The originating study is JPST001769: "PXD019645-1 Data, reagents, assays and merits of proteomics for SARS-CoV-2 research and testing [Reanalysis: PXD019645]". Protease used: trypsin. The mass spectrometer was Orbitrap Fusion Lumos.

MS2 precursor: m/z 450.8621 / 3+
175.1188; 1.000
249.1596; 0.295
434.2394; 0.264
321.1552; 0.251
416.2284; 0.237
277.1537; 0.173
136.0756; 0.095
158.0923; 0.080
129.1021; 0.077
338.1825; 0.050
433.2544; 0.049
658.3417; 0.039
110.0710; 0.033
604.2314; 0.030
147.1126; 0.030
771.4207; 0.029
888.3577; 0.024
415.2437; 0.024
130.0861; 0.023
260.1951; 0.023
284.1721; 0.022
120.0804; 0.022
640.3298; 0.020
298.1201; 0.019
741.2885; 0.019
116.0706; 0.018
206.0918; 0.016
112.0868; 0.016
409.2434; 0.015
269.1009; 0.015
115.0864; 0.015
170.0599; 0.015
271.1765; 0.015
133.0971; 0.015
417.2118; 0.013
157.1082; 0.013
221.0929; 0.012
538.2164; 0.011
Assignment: IYGEFC(+57.02)C(+57.02)HHK
How sure: very high
Elemental formula: C59H83N17O16S2
Calculated mass: 1349.5645 Da
Error: -0.0 ppm
Explained intensity: 26%
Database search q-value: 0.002
Assignments: 110.0710 is imm(H), 120.0804 is imm(F), 129.1021 is y1-H2O, 130.0861 is y1-NH3, 136.0756 is imm(Y), 147.1126 is y1, 249.1596 is a2, 277.1537 is b2, 284.1721 is y2, 741.2885 is y5, 888.3577 is y6